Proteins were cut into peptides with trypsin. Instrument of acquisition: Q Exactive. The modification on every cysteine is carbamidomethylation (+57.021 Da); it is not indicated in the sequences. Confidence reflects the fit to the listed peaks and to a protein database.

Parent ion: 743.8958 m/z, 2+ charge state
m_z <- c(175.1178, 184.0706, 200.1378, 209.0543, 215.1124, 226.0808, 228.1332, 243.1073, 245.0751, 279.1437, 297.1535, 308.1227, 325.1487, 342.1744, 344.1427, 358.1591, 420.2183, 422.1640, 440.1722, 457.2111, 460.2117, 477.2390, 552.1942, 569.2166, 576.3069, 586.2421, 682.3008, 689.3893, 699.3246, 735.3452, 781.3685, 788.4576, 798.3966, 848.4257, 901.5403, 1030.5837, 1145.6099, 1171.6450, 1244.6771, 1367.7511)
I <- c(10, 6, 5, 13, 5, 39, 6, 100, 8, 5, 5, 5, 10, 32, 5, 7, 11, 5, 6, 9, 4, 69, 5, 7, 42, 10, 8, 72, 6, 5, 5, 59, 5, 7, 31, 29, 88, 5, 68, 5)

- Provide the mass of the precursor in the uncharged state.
  Neutral mass: 1485.777 Da; formula: (m/z − 1.00728) × 2.

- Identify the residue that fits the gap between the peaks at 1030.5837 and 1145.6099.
  Measured gap 115.0262 versus residue mass 115.0269: a match to aspartate (D).

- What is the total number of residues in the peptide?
  Residue count: 14.

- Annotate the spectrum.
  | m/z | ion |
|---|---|
| 175.1178 | y1 |
| 420.2183 | y4 |
| 477.2390 | y5 |
| 576.3069 | y6 |
| 689.3893 | y7 |
| 788.4576 | y8 |
| 901.5403 | y9 |
| 1030.5837 | y10 |
| 1145.6099 | y11 |
| 1244.6771 | y12 |
| 243.1073 | b2 |
| 342.1744 | b3 |
| 586.2421 | b5 |
| 699.3246 | b6 |
| 798.3966 | b7 |
| 460.2117 | y5-NH3 |
| 226.0808 | b2-NH3 |
| 325.1487 | b3-NH3 |
| 440.1722 | b4-NH3 |
| 569.2166 | b5-NH3 |
| 682.3008 | b6-NH3 |
| 781.3685 | b7-NH3 |
| 215.1124 | a2 |
| 200.1378 | int. QV-CO |
| 228.1332 | int. QV |
| 245.0751 | int. DE |
| 344.1427 | int. VDE |
| 358.1591 | int. DEL |

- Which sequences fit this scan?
  NQVDELVLVGGSTR
Match confidence: almost certain, 99%
Other contenders: none close

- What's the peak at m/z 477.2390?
  m/z 477.2390 represents y5, namely the last 5 residues (GGSTR), charge 1+.

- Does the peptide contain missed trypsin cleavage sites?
  No, none.

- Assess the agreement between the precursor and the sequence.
  The calculated m/z is 743.8966, so the error is -1.1 ppm.